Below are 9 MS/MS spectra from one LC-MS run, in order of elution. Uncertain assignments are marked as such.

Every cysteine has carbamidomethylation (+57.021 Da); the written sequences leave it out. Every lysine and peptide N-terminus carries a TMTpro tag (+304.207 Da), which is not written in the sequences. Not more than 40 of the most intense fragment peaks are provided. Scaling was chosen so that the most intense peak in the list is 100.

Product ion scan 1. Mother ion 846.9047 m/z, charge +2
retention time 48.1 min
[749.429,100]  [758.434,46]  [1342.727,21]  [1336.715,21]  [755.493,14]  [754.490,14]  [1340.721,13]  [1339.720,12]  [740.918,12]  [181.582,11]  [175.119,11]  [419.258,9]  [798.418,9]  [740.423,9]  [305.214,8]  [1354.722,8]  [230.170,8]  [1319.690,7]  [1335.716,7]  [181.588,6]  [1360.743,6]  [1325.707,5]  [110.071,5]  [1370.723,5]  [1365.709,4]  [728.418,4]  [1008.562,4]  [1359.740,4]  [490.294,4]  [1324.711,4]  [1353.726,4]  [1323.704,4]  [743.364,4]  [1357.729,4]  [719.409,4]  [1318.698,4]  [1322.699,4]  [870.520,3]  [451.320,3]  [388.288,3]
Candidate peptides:
1) NAS(+79.97)S(+79.97)DFKR (confidence 90%)
Backbone bonds with an ion: 4 of 7 | Species: Plasmodium falciparum
Peak annotations: y1 +R (175.119), y3 +FK (754.490), b1 +N (419.258), b2 +A (490.294), intact tag (305.214)

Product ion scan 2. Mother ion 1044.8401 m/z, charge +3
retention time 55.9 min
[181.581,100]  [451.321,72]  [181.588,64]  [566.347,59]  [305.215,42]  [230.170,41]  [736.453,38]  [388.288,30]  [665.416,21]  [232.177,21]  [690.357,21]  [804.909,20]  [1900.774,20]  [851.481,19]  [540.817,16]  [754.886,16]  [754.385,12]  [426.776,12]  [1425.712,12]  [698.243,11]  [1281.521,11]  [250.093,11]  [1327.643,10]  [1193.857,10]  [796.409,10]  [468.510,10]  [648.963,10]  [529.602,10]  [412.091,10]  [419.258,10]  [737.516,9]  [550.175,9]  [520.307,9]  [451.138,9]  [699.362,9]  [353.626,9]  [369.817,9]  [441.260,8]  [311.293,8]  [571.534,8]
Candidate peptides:
1) KDNNS(+79.97)DDQTVCSQTDAVDK (confidence 98%)
Backbone bonds with an ion: 9 of 18 | Species: Plasmodium falciparum
Peak annotations: y1 +K (451.321), y2 +D (566.347), y3 +V (665.416), y4 +A (736.453), y5 +D (851.481), y9 (1327.643), b1 +K (737.516), b2^2 +D (426.776), b4^2 +NN (540.817), b7-98^2 (690.357), b8-98^2 (754.385), b9-98^2 (804.909), intact tag (305.215), b8-98^2+i (754.886)

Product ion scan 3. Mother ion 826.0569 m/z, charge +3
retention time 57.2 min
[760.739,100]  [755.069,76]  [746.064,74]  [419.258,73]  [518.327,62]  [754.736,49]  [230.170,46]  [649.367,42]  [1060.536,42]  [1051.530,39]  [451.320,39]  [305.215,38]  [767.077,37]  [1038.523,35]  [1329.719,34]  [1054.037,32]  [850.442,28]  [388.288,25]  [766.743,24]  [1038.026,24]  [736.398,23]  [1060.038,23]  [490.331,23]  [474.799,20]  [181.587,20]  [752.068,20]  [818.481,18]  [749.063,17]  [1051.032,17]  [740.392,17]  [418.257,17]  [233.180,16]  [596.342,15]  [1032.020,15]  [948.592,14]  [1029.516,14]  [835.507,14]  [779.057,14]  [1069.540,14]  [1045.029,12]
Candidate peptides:
1) NVMSNTS(+79.97)S(+79.97)NEINNRK (confidence 55%)
2) NVMSNT(+79.97)SS(+79.97)NEINNRK (confidence 25%)
3) NVMSNT(+79.97)S(+79.97)SNEINNRK (confidence 20%)
The fragments leave the site open.
Species: Plasmodium falciparum
Peak annotations for the first candidate: y1 +K (451.320), y4 +NNR (835.507), y4^2 (418.257), y5 +I (948.592), y5^2 (474.799), y7^2 +NE (596.342), b1 +N (419.258), b2 +V (518.327), b3 +M (649.367), b4 +S (736.398), b5 +N (850.442), y4-17 (818.481), a2 (490.331), intact tag (305.215)

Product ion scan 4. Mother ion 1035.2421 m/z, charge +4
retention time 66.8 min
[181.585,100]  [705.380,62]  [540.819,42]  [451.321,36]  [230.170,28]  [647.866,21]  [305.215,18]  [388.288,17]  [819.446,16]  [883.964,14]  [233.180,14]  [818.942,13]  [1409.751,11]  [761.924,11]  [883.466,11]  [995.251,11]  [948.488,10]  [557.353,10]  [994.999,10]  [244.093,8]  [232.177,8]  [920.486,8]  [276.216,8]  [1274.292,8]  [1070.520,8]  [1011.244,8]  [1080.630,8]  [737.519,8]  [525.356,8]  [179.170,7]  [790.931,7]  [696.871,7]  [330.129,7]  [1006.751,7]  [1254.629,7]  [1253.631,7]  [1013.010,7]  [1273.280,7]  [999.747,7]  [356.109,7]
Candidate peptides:
1) KNNDVDDINEEEDEEGNDEDT(+79.97)M(+15.99)KK (confidence 90%)
Backbone bonds with an ion: 8 of 23 | Species: Plasmodium falciparum
Peak annotations: y1 +K (451.321), b1 +K (737.519), b4 +NND (1080.630), b4^2 (540.819), b6^2 +VD (647.866), b7 +D (1409.751), b7^2 (705.380), b8^2 +I (761.924), b9^2 +N (818.942), b10^2 +E (883.466), y4-98^2 (557.353), b7-17^2 (696.871), DVD internal (330.129), intact tag (305.215), b9^2+i (819.446), b10^2+i (883.964)

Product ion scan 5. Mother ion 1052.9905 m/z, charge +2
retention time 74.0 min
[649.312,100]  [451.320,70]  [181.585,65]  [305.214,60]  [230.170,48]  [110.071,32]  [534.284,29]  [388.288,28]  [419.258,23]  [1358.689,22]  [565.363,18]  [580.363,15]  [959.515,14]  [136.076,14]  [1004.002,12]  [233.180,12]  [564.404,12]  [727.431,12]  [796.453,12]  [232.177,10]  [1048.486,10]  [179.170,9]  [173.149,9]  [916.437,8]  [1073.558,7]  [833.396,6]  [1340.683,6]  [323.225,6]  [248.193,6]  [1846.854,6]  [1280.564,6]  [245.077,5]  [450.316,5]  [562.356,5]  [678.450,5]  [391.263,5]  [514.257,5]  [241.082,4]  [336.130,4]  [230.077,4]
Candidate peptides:
1) NDDPSTNYS(+79.97)FEK (confidence 99%)
Backbone bonds with an ion: 8 of 11 | Species: Plasmodium falciparum
Peak annotations: y1 +K (451.320), y2 +E (580.363), y3 +F (727.431), b1 +N (419.258), b2 +D (534.284), b3 +D (649.312), b5 +PS (833.396), b7 +TN (1048.486), y2-18 (562.356), y4-98 (796.453), y5-98 (959.515), y6-98 (1073.558), y9-98 (1358.689), b6-18 (916.437), b9-98 (1280.564), a1 (391.263), precursor-98^2 (1004.002), Y immonium (136.076), intact tag (305.214)

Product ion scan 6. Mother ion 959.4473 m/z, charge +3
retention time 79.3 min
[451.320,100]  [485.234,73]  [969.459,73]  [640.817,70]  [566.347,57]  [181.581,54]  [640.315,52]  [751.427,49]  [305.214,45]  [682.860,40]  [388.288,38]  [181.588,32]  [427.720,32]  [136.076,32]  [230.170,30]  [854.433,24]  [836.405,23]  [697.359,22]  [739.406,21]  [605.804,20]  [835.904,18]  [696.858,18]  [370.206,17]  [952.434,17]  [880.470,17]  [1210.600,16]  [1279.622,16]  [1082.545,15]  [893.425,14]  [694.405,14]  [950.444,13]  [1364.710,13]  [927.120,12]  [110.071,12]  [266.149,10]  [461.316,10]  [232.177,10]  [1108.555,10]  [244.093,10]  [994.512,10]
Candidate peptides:
1) RYDDDIQS(+79.97)IYDNNEGQDK (confidence 99%)
Backbone bonds with an ion: 13 of 17 | Species: Plasmodium falciparum
Peak annotations: y1 +K (451.320), y2 +D (566.347), y3 +Q (694.405), y4 +G (751.427), y5 +E (880.470), y6 +N (994.512), y7 +N (1108.555), b1 +R (461.316), b3 +YD (739.406), b3^2 (370.206), b4 +D (854.433), b4^2 (427.720), b5 +D (969.459), b5^2 (485.234), b6 +I (1082.545), b7 +Q (1210.600), b7^2 (605.804), b5-17 (952.434), b8-98 (1279.622), b8-98^2 (640.315), b9-98^2 (696.858), b11-98^2 (835.904), NE internal (244.093), Y immonium (136.076), intact tag (305.214), b8-98^2+i (640.817), b9-98^2+i (697.359), b11-98^2+i (836.405)

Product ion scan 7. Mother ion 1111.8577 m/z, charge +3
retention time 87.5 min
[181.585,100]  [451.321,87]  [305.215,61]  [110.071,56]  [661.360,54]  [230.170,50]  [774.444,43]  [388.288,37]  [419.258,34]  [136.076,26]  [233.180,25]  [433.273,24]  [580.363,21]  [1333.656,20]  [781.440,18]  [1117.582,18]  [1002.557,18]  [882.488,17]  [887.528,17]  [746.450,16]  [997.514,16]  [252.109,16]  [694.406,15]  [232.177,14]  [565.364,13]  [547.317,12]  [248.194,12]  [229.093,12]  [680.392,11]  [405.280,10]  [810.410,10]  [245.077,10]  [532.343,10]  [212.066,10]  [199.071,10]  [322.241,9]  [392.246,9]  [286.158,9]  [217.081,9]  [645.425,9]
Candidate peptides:
1) QNNILDDTDMS(+79.97)IHNNLNDTSNEK (confidence 95%)
Backbone bonds with an ion: 14 of 22 | Species: Plasmodium falciparum
Peak annotations: y1 +K (451.321), y2 +E (580.363), y3 +N (694.406), y4 +S (781.440), y5 +T (882.488), y6 +D (997.514), b1 +Q (433.273), b2 +N (547.317), b3 +N (661.360), b4 +I (774.444), b5 +L (887.528), b6 +D (1002.557), b7 +D (1117.582), b9 +TD (1333.656), a1 (405.280), a4 (746.450), DT-18 internal (199.071), DT internal (217.081), NN internal (229.093), HN internal (252.109), H immonium (110.071), intact tag (305.215)

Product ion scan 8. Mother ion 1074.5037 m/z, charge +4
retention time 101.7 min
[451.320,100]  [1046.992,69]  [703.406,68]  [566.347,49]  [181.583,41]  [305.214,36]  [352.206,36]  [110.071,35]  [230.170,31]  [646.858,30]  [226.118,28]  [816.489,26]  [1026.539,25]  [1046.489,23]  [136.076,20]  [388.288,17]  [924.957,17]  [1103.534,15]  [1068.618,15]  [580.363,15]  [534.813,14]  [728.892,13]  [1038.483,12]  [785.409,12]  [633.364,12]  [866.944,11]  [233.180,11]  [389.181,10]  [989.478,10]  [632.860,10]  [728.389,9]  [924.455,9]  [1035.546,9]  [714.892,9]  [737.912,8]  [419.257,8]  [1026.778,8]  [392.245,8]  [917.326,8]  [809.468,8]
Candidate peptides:
1) SKEDSHYNYDEDLPQYDS(+79.97)NDDFLIHDK (confidence 65%)
2) SKEDSHYNYDEDLPQY(+79.97)DSNDDFLIHDK (confidence 25%)
The fragments leave the site open.
Species: Plasmodium falciparum
Peak annotations for the first candidate: y1 +K (451.320), y2 +D (566.347), y3 +H (703.406), y3^2 (352.206), y4 +I (816.489), b1 +S (392.245), b4 +KED (1068.618), b4^2 (534.813), b6^2 +SH (646.858), b7^2 +Y (728.389), b8^2 +N (785.409), b9^2 +Y (866.944), b10^2 +D (924.455), b12^2 +ED (1046.489), PQ internal (226.118), PQY internal (389.181), H immonium (110.071), Y immonium (136.076), intact tag (305.214), b7^2+i (728.892), b10^2+i (924.957)

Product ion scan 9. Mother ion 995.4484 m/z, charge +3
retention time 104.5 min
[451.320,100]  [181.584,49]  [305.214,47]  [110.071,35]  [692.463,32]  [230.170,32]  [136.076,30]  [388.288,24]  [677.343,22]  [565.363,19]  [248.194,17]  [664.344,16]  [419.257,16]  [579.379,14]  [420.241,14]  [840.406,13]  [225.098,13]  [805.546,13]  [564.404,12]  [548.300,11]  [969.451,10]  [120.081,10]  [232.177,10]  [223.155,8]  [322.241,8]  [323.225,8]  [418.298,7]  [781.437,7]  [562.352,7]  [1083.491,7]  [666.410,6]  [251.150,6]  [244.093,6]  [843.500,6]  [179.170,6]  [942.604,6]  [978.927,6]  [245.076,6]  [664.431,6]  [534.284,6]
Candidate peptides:
1) NEEYENYS(+79.97)NNSFS(+79.97)HILQK (confidence 25%)
2) NEEYENYS(+79.97)NNS(+79.97)FSHILQK (confidence 25%)
3) NEEYENYSNNS(+79.97)FS(+79.97)HILQK (confidence 20%)
4) NEEYENY(+79.97)SNNSFS(+79.97)HILQK (confidence 10%)
5) something unlisted (confidence 20%)
The fragments leave the site open.
Peak annotations for the first candidate: y1 +K (451.320), y2 +Q (579.379), y3 +L (692.463), y4 +I (805.546), y5 +H (942.604), b1 +N (419.257), b2 +E (548.300), b3 +E (677.343), b4 +Y (840.406), b5 +E (969.451), b6 +N (1083.491), y2-17 (562.352), HI-28 internal (223.155), EN internal (244.093), HI internal (251.150), H immonium (110.071), F immonium (120.081), Y immonium (136.076), intact tag (305.214)

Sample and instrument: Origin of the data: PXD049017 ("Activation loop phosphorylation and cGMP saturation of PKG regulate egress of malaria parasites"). The analysed material came from Plasmodium falciparum 3D7. Recorded for this sample: strain: 3D7; material: schizonts; treatment: compound 2 for 2 h then washout for 15 min; extract: phosphopeptides (SMOAC TiO2 and Fe-NTA), high pH reversed-phase fraction; tmt mix: PKG-GFP control, pkg T695A and pkg T695E lines (rapamycin treated), 3 biological x 2 technical replicates; fraction: 4. Digest: trypsin. Data were collected with HCD fragmentation on Orbitrap Eclipse.